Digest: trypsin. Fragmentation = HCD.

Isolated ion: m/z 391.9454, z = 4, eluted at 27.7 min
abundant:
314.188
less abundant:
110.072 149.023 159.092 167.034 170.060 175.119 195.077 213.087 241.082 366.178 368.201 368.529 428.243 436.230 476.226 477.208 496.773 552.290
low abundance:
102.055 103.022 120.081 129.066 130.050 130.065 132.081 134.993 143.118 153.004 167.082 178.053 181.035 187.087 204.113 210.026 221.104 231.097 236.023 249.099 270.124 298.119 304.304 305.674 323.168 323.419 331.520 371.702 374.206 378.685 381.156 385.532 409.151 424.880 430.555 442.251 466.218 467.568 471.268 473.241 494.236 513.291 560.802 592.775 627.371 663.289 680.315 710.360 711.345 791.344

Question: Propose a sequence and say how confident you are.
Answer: EEWQHLDPAQRR [firm, 99%]

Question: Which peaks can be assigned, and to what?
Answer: 102.055: a1 | 110.072: Imm-H | 159.092: Imm-W | 175.119: y1 | 213.087: int DP | 231.097: a2 | 241.082: b2-18 | 305.674: y5-17(2+) | 314.188: y5(2+) | 331.520: y8(3+) | 366.178: int HLD | 371.702: y6(2+) | 374.206: y9(3+) | 428.243: y7(2+) | 436.230: y10(3+) | 442.251: y3-17 | 494.236: int QHLD | 496.773: y8(2+) | 513.291: y4-17 | 552.290: y9-17(2+) | 560.802: y9(2+) | 627.371: y5

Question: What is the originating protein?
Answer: Zinc finger protein 41 (ZNF41, P51814), residues 81 to 92.

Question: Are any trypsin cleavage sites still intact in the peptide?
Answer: The peptide has 1, after R11.

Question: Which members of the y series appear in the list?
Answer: y1, y5, y6, y7, y8, y9 and y10.